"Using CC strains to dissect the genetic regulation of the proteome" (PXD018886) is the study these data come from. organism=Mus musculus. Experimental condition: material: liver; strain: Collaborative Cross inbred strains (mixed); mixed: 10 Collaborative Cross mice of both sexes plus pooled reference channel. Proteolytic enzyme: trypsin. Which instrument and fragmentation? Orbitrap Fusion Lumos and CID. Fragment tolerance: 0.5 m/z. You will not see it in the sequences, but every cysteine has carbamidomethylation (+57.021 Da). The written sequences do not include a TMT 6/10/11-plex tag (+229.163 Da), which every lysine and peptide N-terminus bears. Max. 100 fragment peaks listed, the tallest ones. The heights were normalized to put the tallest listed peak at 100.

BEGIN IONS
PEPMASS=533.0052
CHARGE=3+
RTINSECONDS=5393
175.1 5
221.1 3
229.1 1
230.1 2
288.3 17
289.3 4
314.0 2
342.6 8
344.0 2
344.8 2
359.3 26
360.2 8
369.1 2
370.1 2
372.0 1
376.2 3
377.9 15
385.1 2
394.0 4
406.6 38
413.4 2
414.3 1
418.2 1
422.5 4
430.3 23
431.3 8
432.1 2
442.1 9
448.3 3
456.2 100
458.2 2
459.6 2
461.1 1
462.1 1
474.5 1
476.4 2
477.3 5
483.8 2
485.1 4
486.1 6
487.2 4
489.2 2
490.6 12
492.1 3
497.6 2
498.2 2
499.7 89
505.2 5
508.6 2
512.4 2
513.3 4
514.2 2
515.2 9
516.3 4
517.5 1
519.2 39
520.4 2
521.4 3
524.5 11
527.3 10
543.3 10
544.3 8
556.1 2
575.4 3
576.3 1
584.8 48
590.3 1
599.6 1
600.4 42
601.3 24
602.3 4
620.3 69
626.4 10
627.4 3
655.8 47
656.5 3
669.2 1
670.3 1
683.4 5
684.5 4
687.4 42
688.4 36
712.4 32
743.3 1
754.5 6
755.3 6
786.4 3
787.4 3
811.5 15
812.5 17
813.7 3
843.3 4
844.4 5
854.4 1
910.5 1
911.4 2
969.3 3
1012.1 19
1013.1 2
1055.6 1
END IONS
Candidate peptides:
- VAIIGAGVSGLAAIR, 0.99
Modified residues: only the fixed ones; Monoisotopic mass: 1595.9926 Da; Share of listed intensity explained: 66%; Bonds covered: 12 of 14; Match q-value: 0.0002; Protein: Flavin-containing monooxygenase 3 (Fmo3, P97501); Taxon: Mus musculus; Measured neutral mass: 1595.994 Da; Residues the ladder does not order: V1-I3
Matched peaks: 456.2 is b8++, 499.7 is b9++, 620.3 is b12++, 584.8 is b11++, 655.8 is b13++, 687.4 is y7+, 600.4 is y6+, 406.6 is b7++, 712.4 is b14++, 359.3 is y3+, 430.3 is y4+, 288.3 is y2+, 811.5 is b7+, 377.9 is b6++, 626.4 is b4+, 527.3 is parent-H2O+++, 543.3 is y5+, 360.2 is y3+ iso1, 431.3 is y4+ iso1, 754.5 is b6+, 683.4 is b5+, 175.1 is y1+, 513.3 is b3+, 627.4 is b4+ iso1, 575.4 is b11-H2O++, 786.4 is y8+